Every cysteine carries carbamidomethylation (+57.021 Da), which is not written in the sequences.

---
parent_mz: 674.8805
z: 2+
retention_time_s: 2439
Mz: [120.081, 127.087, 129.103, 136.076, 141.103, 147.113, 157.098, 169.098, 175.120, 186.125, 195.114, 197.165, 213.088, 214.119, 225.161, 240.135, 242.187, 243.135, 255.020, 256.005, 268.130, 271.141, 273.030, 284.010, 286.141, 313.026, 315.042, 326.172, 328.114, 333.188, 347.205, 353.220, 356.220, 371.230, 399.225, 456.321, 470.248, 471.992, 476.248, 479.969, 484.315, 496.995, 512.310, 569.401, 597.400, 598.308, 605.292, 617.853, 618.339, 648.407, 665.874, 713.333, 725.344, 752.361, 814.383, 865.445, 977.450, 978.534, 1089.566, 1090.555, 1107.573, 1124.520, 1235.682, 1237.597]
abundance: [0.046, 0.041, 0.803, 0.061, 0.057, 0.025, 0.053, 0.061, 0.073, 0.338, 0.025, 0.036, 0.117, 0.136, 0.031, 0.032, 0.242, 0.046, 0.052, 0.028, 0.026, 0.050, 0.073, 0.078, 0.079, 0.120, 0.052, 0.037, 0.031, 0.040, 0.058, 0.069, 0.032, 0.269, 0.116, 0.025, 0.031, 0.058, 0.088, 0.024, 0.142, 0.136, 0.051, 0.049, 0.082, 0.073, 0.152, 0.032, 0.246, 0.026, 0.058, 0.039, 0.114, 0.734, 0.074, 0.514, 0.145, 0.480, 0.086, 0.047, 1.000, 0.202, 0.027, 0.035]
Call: LKELIFEETAR - 0.70; or LKELIFQ[+0.9840]ETAR - 0.20
More than one sequence is compatible with the scan.
Fragment ions (best match): 1107.573 y9+; 752.361 y6+; 865.445 y7+; 978.534 y8+; 371.230 b3+; 618.339 y10++; 242.187 b2+; 605.292 y5+; 484.315 b4+; 476.248 y4+; 1089.566 y9-H2O+; 597.400 b5+; 175.120 y1+; 353.220 b3-H2O+; 347.205 y3+; 665.874 prec-H2O++; 569.401 a5+; 1090.555 y9-NH3+; 120.081 F immonium; 243.135 internal EL; 356.220 internal ELI; 225.161 b2-NH3+; 456.321 a4+

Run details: The sample comes from Homo sapiens. Digestion: trypsin. For these spectra the fragmentation method was HCD.